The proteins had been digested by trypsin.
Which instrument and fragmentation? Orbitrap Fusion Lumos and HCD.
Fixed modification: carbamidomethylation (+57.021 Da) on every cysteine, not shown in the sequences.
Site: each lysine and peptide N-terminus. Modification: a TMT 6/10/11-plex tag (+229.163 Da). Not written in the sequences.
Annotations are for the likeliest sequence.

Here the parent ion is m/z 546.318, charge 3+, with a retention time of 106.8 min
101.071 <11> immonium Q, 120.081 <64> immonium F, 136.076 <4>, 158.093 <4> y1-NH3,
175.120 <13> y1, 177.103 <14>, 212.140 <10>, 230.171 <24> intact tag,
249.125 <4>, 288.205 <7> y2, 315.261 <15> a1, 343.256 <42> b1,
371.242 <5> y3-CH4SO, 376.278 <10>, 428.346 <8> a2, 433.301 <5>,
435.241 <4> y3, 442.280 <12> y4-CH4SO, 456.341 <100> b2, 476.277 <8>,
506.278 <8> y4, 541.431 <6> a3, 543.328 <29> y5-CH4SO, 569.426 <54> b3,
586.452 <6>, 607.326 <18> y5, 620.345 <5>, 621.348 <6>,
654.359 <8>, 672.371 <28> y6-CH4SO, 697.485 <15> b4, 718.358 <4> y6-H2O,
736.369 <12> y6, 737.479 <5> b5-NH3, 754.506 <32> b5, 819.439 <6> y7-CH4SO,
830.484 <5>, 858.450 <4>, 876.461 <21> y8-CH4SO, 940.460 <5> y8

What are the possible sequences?
ILIQGFETAM[+15.9949]LR
Probability: 0.99

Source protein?
3-isopropylmalate dehydrogenase (leuB, Q24XT2), residues 168 to 179.

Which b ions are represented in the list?
b1, b2, b3, b4 and b5.